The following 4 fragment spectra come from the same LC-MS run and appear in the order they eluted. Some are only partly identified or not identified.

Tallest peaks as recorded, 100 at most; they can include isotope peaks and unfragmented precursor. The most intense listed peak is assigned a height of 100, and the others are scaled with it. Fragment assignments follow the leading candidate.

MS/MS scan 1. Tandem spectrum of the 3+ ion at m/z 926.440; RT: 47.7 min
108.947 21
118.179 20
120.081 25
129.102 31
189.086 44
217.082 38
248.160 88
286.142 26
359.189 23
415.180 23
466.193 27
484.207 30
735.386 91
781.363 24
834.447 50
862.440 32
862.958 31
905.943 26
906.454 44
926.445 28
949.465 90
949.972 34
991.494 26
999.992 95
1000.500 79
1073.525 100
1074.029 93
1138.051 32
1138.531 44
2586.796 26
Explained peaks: no ion series assigned
Likeliest peptide: none found

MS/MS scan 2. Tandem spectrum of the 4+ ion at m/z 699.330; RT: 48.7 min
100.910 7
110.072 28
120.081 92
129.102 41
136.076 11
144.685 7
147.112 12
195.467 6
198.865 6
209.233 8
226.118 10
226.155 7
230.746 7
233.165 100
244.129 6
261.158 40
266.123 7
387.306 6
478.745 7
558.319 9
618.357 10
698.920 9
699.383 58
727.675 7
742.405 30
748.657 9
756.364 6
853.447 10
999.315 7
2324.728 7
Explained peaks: no ion series assigned
Likeliest peptide: not identified

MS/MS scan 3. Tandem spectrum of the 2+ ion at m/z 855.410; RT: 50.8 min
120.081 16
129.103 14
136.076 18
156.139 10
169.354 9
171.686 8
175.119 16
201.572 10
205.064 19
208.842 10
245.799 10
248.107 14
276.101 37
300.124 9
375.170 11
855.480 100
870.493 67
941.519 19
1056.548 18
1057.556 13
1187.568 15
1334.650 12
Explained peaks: no ion series assigned
Likeliest peptide: unidentified

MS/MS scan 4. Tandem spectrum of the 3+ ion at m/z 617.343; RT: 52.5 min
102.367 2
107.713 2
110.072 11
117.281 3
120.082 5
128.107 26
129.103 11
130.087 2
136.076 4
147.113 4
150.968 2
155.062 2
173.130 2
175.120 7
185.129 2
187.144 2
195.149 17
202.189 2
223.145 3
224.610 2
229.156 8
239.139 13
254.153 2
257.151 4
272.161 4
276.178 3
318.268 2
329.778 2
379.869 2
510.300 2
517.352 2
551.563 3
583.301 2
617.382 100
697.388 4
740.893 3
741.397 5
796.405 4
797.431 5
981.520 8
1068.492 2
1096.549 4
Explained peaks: no ion series assigned
Likeliest peptide: unidentified

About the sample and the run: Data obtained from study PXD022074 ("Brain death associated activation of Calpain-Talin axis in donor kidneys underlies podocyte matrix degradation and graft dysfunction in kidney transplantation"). Species: Homo sapiens. Sample conditions: run type: fraction series; material: kidney cortex biopsy, pooled; fraction: gel slice 17. The digesting enzyme was trypsin. For these measurements the instrument was Q Exactive HF.